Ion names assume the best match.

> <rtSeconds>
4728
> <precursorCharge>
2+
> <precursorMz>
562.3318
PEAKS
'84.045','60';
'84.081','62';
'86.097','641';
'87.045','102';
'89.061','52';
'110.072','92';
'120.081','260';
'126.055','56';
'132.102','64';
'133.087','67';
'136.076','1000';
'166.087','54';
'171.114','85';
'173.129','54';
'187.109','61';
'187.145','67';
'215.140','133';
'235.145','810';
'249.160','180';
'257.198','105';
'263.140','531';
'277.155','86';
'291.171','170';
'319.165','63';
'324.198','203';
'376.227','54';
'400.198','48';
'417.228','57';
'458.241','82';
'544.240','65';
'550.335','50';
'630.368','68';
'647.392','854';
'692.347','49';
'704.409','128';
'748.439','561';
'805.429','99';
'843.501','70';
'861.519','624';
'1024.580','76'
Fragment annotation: 132.102 [y1 +I], 550.335 [y4 +YRV], 647.392 [y5 +P], 324.198 [y5++], 748.439 [y6 +T], 861.519 [y7 +L], 1024.580 [y8 +Y], 263.140 [b2 +VY], 376.227 [b3 +L], 630.368 [y5-NH3], 843.501 [y7-H2O], 235.145 [a2], 187.145 [internal LT-CO], 215.140 [internal LT], 249.160 [internal YL-CO], 277.155 [internal YL], 417.228 [internal PYR], 86.097 [immonium L/I], 136.076 [immonium Y]
What it could be:
- VYLTPYRVI - high, 99%
Modified residues: none
Elemental formula: C55H86N12O13
Monoisotopic mass: 1122.6437 Da
Mass error: +4.7 ppm
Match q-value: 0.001
From protein: WW domain-binding protein 2 (WBP2, Q969T9)
Residues: 50-58
Species: Homo sapiens
Observed mass: 1122.649 Da
Residues the ladder does not order: Y6-V8

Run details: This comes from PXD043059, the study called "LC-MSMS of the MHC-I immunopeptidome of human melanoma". The origin of the sample is Homo sapiens. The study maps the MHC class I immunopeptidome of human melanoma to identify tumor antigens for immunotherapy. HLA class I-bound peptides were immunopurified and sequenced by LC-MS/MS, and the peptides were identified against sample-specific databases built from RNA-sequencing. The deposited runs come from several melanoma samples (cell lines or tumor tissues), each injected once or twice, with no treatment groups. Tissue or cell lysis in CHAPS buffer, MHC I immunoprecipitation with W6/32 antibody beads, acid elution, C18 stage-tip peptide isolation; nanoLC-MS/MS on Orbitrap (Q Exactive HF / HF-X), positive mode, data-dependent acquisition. Experimental condition: extract: MHC class I immunoprecipitated peptides. No protease digestion was performed before the peptides were measured.